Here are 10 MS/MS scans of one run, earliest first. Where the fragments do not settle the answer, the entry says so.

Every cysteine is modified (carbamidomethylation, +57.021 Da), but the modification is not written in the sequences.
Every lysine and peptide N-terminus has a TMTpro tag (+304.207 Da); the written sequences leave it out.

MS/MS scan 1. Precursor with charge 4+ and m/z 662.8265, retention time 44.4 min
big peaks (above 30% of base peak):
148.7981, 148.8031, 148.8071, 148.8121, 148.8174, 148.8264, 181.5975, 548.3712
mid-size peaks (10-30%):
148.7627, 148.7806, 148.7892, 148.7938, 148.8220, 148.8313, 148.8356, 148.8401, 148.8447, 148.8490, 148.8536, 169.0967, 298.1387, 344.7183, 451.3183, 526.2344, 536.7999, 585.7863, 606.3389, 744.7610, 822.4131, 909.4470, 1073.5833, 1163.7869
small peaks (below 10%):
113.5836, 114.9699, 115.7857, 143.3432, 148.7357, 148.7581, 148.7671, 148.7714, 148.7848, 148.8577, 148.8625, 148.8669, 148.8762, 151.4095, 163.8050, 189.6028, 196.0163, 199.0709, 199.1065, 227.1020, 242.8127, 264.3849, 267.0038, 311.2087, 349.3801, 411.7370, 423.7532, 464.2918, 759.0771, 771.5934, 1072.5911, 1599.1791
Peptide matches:
  AETSESSGSAPAVPEASAS(+79.97)PK	good
PTMs: phosphorylation on S19
Chemical formula: C96[13C]14H181N24[15N]4O44P
Residues the ladder does not order: A1-T3, S4-E5, S7-V13, P14-S19
Fragment matches:
m/z 451.3183: y1
m/z 548.3712: y2
m/z 585.7863: y8^2+
m/z 606.3389: b3
m/z 822.4131: b5
m/z 909.4470: b6
m/z 344.7183: y4-H3PO4^2+
m/z 423.7532: y6-H3PO4^2+
m/z 1072.5911: y8-H3PO4
m/z 536.7999: y8-H3PO4^2+

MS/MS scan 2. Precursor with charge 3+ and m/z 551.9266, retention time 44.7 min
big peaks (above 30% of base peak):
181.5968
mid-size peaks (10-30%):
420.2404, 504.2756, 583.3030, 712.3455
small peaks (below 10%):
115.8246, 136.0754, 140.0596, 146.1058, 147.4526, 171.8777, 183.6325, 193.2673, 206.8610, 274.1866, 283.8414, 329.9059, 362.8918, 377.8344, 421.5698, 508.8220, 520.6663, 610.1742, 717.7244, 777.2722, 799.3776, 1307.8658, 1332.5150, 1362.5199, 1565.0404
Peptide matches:
  DYESAS(+79.97)LTEVR	good
PTMs: phosphorylation on S6
Chemical formula: C61[13C]7H110N15[15N]2O28P
Residues the ladder does not order: A5-L7, T8-E9, V10-R11
Fragment matches:
m/z 274.1866: y2
m/z 504.2756: y4
m/z 420.2404: b1
m/z 583.3030: b2
m/z 712.3455: b3
m/z 799.3776: b4
m/z 136.0754: imm. Y

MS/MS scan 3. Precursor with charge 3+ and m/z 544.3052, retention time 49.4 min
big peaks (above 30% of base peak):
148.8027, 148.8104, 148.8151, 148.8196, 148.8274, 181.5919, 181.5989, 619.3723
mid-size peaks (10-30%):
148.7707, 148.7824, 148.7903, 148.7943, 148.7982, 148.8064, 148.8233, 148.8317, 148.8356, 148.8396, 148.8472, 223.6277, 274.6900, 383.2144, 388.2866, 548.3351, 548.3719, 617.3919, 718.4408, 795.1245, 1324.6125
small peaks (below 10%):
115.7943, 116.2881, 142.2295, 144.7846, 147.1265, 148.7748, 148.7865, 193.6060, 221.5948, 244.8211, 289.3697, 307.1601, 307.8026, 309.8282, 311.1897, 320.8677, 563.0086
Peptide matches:
  SGVAVPTS(+79.97)PK	good
PTMs: phosphorylation on S8
Chemical formula: C57[13C]14H122N13[15N]4O23P
Residues the ladder does not order: S1-V3, P6-S8, P9-K10
Fragment matches:
m/z 548.3719: y2
m/z 274.6900: y2^2+
m/z 548.3351: b3
m/z 619.3723: b4
m/z 718.4408: b5
m/z 617.3919: y3-H3PO4

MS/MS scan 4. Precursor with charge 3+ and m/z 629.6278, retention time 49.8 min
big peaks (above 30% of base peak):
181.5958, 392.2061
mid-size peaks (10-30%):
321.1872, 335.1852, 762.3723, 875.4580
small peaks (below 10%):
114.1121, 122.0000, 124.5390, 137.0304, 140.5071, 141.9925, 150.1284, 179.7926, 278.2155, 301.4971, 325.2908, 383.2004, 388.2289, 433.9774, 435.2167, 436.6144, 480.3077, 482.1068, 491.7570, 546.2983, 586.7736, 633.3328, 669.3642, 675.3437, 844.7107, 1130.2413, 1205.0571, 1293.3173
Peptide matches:
  T(+79.97)GSHNMLSEVANSR	tentative
  TGS(+79.97)HNMLSEVANSR	tentative
These differ only in where the modification sits.
Fragment matches, taking the likeliest candidate:
m/z 546.2983: y5
m/z 675.3437: y6
m/z 762.3723: y7
m/z 875.4580: y8
m/z 669.3642: b4-H3PO4
m/z 335.1852: b4-H3PO4^2+
m/z 392.2061: b5-H3PO4^2+

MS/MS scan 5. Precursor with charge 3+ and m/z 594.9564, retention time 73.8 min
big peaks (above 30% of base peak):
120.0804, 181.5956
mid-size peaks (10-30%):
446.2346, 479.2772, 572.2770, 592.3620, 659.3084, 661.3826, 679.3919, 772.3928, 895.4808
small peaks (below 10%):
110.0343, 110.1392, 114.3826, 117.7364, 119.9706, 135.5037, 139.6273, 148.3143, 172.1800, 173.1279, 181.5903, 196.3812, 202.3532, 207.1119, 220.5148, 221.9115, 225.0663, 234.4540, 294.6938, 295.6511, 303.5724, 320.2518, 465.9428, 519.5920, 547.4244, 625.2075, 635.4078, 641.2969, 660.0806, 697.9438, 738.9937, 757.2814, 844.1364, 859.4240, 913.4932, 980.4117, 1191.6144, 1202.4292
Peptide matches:
  SSLSFSLSGS(+79.97)PSSR	good
PTMs: phosphorylation on S10
Chemical formula: C66[13C]7H121N18[15N]2O29P
Residues the ladder does not order: S1-S2, F5-S6, S8-S10, P11-R14
Fragment matches:
m/z 446.2346: y4
m/z 757.2814: y7
m/z 479.2772: b2
m/z 592.3620: b3
m/z 679.3919: b4
m/z 913.4932: b6
m/z 572.2770: y6-H3PO4
m/z 659.3084: y7-H3PO4
m/z 772.3928: y8-H3PO4
m/z 859.4240: y9-H3PO4
m/z 661.3826: b4-H2O
m/z 895.4808: b6-H2O
m/z 120.0804: imm. F

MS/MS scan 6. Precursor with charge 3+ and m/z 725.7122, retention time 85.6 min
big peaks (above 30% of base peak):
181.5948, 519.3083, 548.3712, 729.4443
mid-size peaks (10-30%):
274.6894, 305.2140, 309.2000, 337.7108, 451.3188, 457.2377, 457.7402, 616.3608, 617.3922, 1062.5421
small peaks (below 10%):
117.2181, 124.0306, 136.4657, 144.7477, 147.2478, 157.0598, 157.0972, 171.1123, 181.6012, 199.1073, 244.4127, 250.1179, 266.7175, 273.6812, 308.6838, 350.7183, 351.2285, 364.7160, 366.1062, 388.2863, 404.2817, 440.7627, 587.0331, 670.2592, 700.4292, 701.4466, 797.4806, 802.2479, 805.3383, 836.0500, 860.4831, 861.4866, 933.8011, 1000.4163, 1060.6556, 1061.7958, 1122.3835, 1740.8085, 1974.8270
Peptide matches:
  VDPIMSDVTPTS(+79.97)PK	firm
PTMs: phosphorylation on S12
Chemical formula: C80[13C]14H158N17[15N]4O32PS
Residues the ladder does not order: S6-D7, V8-T9, P10-S12
Fragment matches:
m/z 451.3188: y1
m/z 548.3712: y2
m/z 274.6894: y2^2+
m/z 457.2377: y5^2+
m/z 404.2817: b1
m/z 519.3083: b2
m/z 616.3608: b3
m/z 729.4443: b4
m/z 860.4831: b5
m/z 1062.5421: b7
m/z 617.3922: y3-H3PO4
m/z 309.2000: y3-H3PO4^2+
m/z 701.4466: a4
m/z 171.1123: int. TP-CO
m/z 199.1073: int. TP
m/z 366.1062: int. PTS(+79.97)
m/z 305.2140: intact tag

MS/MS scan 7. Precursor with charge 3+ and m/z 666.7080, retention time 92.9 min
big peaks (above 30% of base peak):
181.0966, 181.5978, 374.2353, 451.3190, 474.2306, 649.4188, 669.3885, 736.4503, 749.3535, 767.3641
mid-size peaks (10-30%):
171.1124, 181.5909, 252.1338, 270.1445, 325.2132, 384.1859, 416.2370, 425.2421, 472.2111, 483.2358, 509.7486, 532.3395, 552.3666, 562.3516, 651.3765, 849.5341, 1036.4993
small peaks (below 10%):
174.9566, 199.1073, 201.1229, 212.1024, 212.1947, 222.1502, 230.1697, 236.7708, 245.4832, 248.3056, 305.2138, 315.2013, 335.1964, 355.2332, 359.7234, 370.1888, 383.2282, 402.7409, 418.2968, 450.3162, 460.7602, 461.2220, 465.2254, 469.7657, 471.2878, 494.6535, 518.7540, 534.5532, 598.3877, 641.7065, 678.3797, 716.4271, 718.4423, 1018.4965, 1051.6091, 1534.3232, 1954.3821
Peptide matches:
  S(+79.97)PPTPTALLSPTK	firm
PTMs: phosphorylation on S1
Chemical formula: C75[13C]14H151N16[15N]4O28P
Residues the ladder does not order: P2-T4, P5-A7
Fragment matches:
m/z 451.3190: y1
m/z 552.3666: y2
m/z 649.4188: y3
m/z 325.2132: y3^2+
m/z 736.4503: y4
m/z 849.5341: y5
m/z 472.2111: b1
m/z 767.3641: b4
m/z 1036.4993: b7
m/z 718.4423: y4-H2O
m/z 359.7234: y4-H2O^2+
m/z 471.2878: b2-H3PO4
m/z 669.3885: b4-H3PO4
m/z 749.3535: b4-H2O
m/z 1018.4965: b7-H2O
m/z 1051.6091: b8-H3PO4
m/z 171.1124: int. PT-CO
m/z 181.0966: int. PT-H2O
m/z 199.1073: int. PT
m/z 201.1229: int. LS
m/z 252.1338: int. PTA-H2O
m/z 270.1445: int. PTA
m/z 383.2282: int. PTAL
m/z 305.2138: intact tag

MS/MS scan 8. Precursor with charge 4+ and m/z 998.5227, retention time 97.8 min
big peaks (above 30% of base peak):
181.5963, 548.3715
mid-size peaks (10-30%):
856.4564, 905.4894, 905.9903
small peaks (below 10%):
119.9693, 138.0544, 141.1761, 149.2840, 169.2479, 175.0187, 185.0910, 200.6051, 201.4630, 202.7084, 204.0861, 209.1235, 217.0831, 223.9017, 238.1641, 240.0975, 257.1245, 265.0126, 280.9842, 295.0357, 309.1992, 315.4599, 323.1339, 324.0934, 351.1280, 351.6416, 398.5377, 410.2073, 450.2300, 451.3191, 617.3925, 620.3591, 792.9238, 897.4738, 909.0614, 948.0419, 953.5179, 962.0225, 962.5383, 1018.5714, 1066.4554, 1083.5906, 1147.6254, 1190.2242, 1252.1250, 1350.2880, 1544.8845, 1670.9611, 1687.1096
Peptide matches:
  LDSTQLQQLHNQVLLEQQQLQNTSPSS(+79.97)PK	good
PTMs: phosphorylation on S27
Chemical formula: C156[13C]14H283N44[15N]4O59P
Residues the ladder does not order: L1-S3, T4-L6, Q7-V13, E16-S24, P25-S27
Fragment matches:
m/z 451.3191: y1
m/z 548.3715: y2
m/z 450.2300: y5^2+
m/z 620.3591: b3
m/z 962.5383: b6
m/z 905.4894: b13^2+
m/z 962.0225: b14^2+
m/z 1018.5714: b15^2+
m/z 617.3925: y3-H3PO4
m/z 309.1992: y3-H3PO4^2+
m/z 953.5179: b14-NH3^2+
m/z 905.9903: b13^2+ 13C

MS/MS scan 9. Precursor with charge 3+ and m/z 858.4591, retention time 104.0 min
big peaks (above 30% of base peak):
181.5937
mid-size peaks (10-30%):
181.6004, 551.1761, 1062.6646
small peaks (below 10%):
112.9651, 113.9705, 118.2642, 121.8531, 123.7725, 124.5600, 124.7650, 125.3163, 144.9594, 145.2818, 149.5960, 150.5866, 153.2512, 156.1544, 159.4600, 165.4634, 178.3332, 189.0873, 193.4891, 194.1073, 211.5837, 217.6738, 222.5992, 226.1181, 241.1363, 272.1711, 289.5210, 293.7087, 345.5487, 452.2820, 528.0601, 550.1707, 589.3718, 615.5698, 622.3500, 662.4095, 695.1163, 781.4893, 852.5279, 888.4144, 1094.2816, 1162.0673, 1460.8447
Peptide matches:
  FST(+79.97)PAPQPTAEPLAPTVLVPR	fair
  FS(+79.97)TPAPQPTAEPLAPTVLVPR	speculative
These differ only in where the modification sits.
Fragment matches, taking the likeliest candidate:
m/z 272.1711: y2
m/z 781.4893: y7
m/z 852.5279: y8
m/z 1062.6646: y10
m/z 1460.8447: y14
m/z 452.2820: b1
m/z 888.4144: b5
m/z 622.3500: b3-H3PO4

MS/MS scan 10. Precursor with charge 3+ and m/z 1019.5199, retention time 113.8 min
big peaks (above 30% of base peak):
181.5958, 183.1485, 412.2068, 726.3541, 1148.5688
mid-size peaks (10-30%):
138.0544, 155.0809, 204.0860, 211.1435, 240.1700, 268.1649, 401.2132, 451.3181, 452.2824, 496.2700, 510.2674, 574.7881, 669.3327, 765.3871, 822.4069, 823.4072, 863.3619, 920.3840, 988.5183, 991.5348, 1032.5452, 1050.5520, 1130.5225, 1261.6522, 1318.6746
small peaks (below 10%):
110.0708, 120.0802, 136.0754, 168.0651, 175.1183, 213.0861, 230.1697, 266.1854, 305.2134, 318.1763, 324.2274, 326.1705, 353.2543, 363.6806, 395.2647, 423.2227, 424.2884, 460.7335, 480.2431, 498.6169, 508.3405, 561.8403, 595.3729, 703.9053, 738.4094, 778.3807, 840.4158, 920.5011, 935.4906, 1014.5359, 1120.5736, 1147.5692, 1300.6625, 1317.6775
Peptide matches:
  FGCGPPVEIGPILAVDPLGPPTS(+79.97)PER	good
  FGCGPPVEIGPILAVDPLGPPT(+79.97)SPER	speculative
These differ only in where the modification sits.
PTMs: phosphorylation on S23
Chemical formula: C129[13C]7H216N31[15N]2O42PS
Residues the ladder does not order: G2-C3, P6-E8, P11-D16, P17-L18, P20-S23, P24-E25
Fragment matches, taking the likeliest candidate:
m/z 175.1183: y1
m/z 401.2132: y3
m/z 863.3619: y7
m/z 920.3840: y8
m/z 1130.5225: y10
m/z 452.2824: b1
m/z 669.3327: b3
m/z 726.3541: b4
m/z 823.4072: b5
m/z 1148.5688: b8
m/z 1261.6522: b9
m/z 1318.6746: b10
m/z 765.3871: y7-H3PO4
m/z 822.4069: y8-H3PO4
m/z 935.4906: y9-H3PO4
m/z 1032.5452: y10-H3PO4
m/z 1147.5692: y11-H3PO4
m/z 1317.6775: y13-H3PO4
m/z 1300.6625: b10-H2O
m/z 424.2884: a1
m/z 1120.5736: a8
m/z 155.0809: int. GP
m/z 183.1485: int. PI-CO
m/z 211.1435: int. PI
m/z 213.0861: int. DP
m/z 268.1649: int. IGP
m/z 324.2274: int. PIL
m/z 326.1705: int. PVE
m/z 395.2647: int. PILA
m/z 423.2227: int. PPVE
m/z 120.0802: imm. F
m/z 305.2134: intact tag

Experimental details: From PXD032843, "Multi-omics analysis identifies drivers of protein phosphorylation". Taxonomy: Mus musculus. Conditions of this sample: strain: Collaborative Cross strains (mixed in multiplex); material: heart; treatment: fasted 6 hours; extract: Fe-NTA phosphopeptide enrichment; multiplexed samples: male and female mice of 58 Collaborative Cross strains plus pooled reference. Protein cleavage by trypsin. Fragmentation: HCD.